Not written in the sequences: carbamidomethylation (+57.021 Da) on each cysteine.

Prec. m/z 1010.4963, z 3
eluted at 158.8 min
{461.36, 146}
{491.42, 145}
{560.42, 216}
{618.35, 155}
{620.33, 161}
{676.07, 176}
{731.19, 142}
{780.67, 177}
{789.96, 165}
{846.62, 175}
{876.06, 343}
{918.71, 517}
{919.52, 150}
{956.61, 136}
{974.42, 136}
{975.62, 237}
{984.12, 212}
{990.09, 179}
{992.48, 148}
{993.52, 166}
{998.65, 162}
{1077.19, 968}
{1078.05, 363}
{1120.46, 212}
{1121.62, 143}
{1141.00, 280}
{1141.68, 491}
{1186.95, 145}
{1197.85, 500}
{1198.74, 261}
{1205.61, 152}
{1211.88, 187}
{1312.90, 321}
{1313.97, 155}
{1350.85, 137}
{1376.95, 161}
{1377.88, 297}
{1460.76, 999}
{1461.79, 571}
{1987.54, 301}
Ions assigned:
491.42 → y4
618.35 → b5-H2O
620.33 → y5
676.07 → y11^2+
780.67 → y14-H2O^2+
846.62 → y7
918.71 → y16^2+ or y24^3+
956.61 → y8-H2O or y25^3+
974.42 → y8
984.12 → y17^2+
1077.19 → y19^2+
1141.00 → y20^2+
1197.85 → y21^2+
1205.61 → b21^2+
1312.90 → y23^2+
1350.85 → y11
1376.95 → y24^2+
Sequences that fit:
1. YLETEIKGEMEEGVANFDKLLEGWTK: very strong
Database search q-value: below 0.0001
Species: Magallana gigas
Neutral mass: 3028.467 Da
Stretches of unproven order: Y1-L2, T4-E5, G8-E9, M10-A15, N16-D18, G23-K26

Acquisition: Sample from Magallana gigas. Experimental condition: material: gill mitochondria; extract: phosphoprotein-enriched mitochondrial proteins. The proteins had been digested by trypsin. The peptide ions were fragmented by CID. Fragment masses are of low resolution, good to about 0.5 m/z.